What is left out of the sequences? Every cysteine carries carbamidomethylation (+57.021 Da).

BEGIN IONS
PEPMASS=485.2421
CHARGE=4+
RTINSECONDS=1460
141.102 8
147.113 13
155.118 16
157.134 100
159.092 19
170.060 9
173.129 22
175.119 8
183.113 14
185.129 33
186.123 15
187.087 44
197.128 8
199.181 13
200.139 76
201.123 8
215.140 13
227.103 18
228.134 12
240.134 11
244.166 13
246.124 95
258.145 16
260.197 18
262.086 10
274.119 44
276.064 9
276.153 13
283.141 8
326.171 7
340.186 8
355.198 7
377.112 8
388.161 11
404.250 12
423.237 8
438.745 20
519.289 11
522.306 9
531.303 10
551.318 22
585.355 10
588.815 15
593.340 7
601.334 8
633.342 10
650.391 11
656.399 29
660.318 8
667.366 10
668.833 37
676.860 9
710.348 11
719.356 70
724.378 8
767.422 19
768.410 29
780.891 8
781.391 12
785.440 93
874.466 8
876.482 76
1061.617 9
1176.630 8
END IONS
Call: SWNITCDGKPEVFKEK
Chance of being right: 99%
Elemental formula: C86H132N22O27S | Calculated monoisotopic mass: 1936.9353 Da | Intensity explained: 41% | Measured neutral mass: 1936.939 Da | Order not fixed by the main ion series: S1-W2, G8-K9, P10-E11
Fragment annotation:
147.11,y1
159.09,Imm-W
246.12,a2
258.15,y2-H2O
274.12,b2
276.15,y2
326.17,internal-PEV
355.20,internal-KPE
377.11,internal-TCD
388.16,b3
404.25,y3
438.75,y7++
531.30,y9++
551.32,y4
588.82,y10++
601.33,internal-PEVFK
650.39,y5
660.32,y11-NH3++
668.83,y11++
710.35,y12-H2O++
719.36,y12++
876.48,y7
1176.63,y10

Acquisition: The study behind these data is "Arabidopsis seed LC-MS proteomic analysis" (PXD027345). In terms of species, the sample is from Arabidopsis thaliana. Freeze-dried seeds extracted in Tris/sucrose/KCl/MgCl2 buffer with cycloheximide and chloramphenicol; chloroform/methanol precipitation; tryptic digest; Oasis HLB SPE cleanup; nanoAcquity 2-D UPLC coupled to Q Exactive HF. The sample: strain: Columbia-0; material: germinating seeds; genotype: wild type; extract: total protein, chloroform/methanol precipitation, tryptic digest. Proteolysis was carried out with trypsin. Tandem mass spectra were obtained on Q Exactive HF by means of HCD fragmentation.